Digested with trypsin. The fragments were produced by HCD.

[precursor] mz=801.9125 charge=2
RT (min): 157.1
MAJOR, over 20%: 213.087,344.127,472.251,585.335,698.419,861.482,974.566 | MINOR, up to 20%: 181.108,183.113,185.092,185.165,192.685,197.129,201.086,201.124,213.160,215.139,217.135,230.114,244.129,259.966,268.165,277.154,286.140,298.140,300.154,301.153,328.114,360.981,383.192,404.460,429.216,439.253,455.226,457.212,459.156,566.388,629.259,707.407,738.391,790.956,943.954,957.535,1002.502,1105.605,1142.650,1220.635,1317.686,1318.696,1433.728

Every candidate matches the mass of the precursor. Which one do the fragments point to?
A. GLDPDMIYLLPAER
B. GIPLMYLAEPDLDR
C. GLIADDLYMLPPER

Which one? A, GLDPDMIYLLPAER. b and y ions matched: 11 for A, 1 for B and 0 for C.

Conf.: very high, 99%
Identified fragments: 472.251 y4+; 585.335 y5+; 698.419 y6+; 861.482 y7+; 974.566 y8+; 1105.605 y9+; 1220.635 y10+; 1317.686 y11+; 286.140 b3+; 383.192 b4+; 629.259 b6+; 455.226 y4-NH3+; 957.535 y8-NH3+; 185.092 int(DP-CO); 201.086 int(AE); 213.087 int(DP); 277.154 int(IY); 298.140 int(PAE); 328.114 int(DPD); 344.127 int(PDM); 457.212 int(PDMI); 459.156 int(DPDM); 1318.696 y11+ isotope